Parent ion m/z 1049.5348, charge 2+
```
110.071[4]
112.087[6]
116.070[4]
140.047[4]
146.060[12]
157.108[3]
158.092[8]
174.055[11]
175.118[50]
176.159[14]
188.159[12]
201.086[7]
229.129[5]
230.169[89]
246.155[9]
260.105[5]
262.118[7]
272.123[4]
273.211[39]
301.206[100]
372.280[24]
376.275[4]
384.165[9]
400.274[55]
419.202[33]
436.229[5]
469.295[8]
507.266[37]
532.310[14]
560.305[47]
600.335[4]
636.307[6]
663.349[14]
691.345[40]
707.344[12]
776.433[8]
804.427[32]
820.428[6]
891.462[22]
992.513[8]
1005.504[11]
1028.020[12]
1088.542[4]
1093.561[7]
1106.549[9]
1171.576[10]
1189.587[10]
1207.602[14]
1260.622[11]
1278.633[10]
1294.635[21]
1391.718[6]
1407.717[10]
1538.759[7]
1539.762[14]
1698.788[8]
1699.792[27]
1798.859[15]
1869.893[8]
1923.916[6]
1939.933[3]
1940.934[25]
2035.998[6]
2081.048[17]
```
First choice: (tmt)-AVC(cam)MLSNTTAIAEAW(kyn)AR - 90%
Calculated mass: 2097.0550 Da | Precursor error: +0.0 ppm | Matched intensity: 78% | Bond coverage: 16 of 16 | Precursor neutral mass: 2097.055 Da | Residues whose order the peaks leave open: none
Peak annotations: immonium R-NH3 = 112.087, y1-H2O = 157.108, y1-NH3 = 158.092, y1 = 175.118, internal AE = 201.086, y2-NH3 = 229.129, whole tag = 230.169, y2 = 246.155, internal VC(cam) = 260.105, internal AW(kyn) = 262.118, internal AEA = 272.123, a1 = 273.211, b1 = 301.206, a2 = 372.280, b2 = 400.274, y3-NH3 = 419.202, y3 = 436.229, y4 = 507.266, a3 = 532.310, b3 = 560.305, y5 = 636.307, a4 = 663.349, b4 = 691.345, y6 = 707.344, a5 = 776.433, b5 = 804.427, y7 = 820.428, b6 = 891.462, y9 = 992.513, b7 = 1005.504, b8-H2O = 1088.542, y10 = 1093.561, b8 = 1106.549, b9-H2O = 1189.587, b9 = 1207.602, b10-H2O = 1260.622, b10 = 1278.633, y12 = 1294.635, b11 = 1391.718, y13 = 1407.717, y14 = 1538.759, y15 = 1698.788

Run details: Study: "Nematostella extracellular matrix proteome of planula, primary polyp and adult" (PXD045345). The sample was sourced from Nematostella vectensis. Sample conditions: material: decellularized mesoglea (extracellular matrix). The proteins were cleaved with trypsin. Mass spectrometer: Q Exactive.